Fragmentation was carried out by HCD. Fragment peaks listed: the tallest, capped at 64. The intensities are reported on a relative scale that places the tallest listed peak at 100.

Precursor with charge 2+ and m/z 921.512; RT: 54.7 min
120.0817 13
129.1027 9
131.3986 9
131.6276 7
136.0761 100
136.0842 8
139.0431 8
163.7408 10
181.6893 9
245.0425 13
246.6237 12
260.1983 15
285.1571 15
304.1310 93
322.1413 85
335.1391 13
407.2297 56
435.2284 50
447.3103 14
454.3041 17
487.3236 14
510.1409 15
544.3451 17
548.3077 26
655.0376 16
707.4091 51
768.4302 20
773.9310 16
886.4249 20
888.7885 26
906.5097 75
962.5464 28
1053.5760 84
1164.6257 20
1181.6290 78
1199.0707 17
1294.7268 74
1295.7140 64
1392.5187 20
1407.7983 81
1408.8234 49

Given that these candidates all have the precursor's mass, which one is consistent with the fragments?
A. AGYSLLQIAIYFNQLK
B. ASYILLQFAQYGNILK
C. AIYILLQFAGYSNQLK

Candidate B, ASYILLQFAQYGNILK. b and y ions that find a matching peak: 1 for A, 12 for B and 1 for C.

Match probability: 0.99
Assignments:
* 260.20 = y2
* 487.32 = y4
* 544.35 = y5
* 707.41 = y6
* 906.51 = y8
* 1053.58 = y9
* 1181.63 = y10
* 1294.73 = y11
* 1407.80 = y12
* 322.14 = b3
* 435.23 = b4
* 548.31 = b5
* 129.10 = y1-H2O
* 1164.63 = y10-NH3
* 304.13 = b3-H2O
* 407.23 = a4
* 285.16 = internal GNI
* 120.08 = F immonium
* 136.08 = Y immonium